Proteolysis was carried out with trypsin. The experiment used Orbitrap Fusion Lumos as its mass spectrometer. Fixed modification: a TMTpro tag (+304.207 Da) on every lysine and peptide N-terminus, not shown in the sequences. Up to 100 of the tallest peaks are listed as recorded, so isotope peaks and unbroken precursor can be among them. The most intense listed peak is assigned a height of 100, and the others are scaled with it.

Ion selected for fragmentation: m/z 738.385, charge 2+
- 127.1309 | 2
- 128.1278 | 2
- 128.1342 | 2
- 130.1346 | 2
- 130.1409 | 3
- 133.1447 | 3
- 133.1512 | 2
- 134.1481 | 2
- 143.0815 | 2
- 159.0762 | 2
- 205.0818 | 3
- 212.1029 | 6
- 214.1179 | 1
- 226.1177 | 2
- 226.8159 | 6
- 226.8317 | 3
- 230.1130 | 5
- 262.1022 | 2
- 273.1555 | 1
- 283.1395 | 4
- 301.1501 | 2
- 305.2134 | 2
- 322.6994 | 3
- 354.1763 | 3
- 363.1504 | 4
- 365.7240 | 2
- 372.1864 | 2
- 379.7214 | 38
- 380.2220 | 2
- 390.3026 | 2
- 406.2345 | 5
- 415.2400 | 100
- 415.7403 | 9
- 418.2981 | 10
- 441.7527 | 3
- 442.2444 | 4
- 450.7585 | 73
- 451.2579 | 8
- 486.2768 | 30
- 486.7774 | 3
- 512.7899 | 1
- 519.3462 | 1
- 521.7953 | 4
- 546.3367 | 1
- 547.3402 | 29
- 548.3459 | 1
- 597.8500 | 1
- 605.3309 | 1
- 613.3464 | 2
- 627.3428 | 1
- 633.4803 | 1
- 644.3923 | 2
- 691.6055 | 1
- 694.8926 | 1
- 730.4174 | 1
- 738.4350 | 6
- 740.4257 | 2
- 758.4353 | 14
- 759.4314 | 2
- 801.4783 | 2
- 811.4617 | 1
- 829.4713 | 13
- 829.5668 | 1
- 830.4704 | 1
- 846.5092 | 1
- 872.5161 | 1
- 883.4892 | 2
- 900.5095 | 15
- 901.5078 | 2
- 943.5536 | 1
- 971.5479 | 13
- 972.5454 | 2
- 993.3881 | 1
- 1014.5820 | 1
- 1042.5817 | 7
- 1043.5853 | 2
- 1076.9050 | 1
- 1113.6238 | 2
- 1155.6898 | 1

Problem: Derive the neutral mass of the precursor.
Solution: Using (m/z − 1.00728) × 2, the mass is 1474.755 Da.

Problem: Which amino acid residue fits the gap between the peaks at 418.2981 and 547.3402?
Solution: The gap equals 129.0421 and corresponds to glutamate (E), which has a residue mass of 129.0426.

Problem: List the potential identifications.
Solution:
1. IEPNAAAAATGAN(deam): 99%

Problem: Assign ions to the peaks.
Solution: 127.1309 = reporter ion, 128.1278 = reporter ion, 128.1342 = reporter ion, 130.1346 = reporter ion, 130.1409 = reporter ion, 133.1447 = reporter ion, 133.1512 = reporter ion, 134.1481 = reporter ion, 205.0818 = y2, 212.1029 = internal ATG-H2O, 214.1179 = internal AAA, 230.1130 = internal ATG, 262.1022 = y3, 283.1395 = internal PNA, 301.1501 = internal AATG, 305.2134 = cleaved tag, 354.1763 = internal PNAA, 363.1504 = y4, 390.3026 = a1, 418.2981 = b1, 519.3462 = a2, 547.3402 = b2, 548.3459 = b2+i, 644.3923 = b3, 740.4257 = b4-H2O, 758.4353 = b4, 801.4783 = a5, 811.4617 = b5-H2O, 829.4713 = b5, 830.4704 = b5+i, 872.5161 = a6, 883.4892 = b6-NH3, 900.5095 = b6, 901.5078 = b6+i, 943.5536 = a7, 971.5479 = b7, 972.5454 = b7+i, 1014.5820 = a8, 1042.5817 = b8, 1043.5853 = b8+i, 1113.6238 = b9

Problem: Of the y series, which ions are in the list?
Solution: y2, y3 and y4.

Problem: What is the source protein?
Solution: Large ribosomal subunit protein uL1 (rplA, Q6MJ04), residues 222 to 234.

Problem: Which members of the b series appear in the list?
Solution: b1, b2, b3, b4, b5, b6, b7, b8 and b9.

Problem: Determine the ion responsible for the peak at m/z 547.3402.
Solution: m/z 547.3402: b2, the first 2 residues (IE), charge 1+.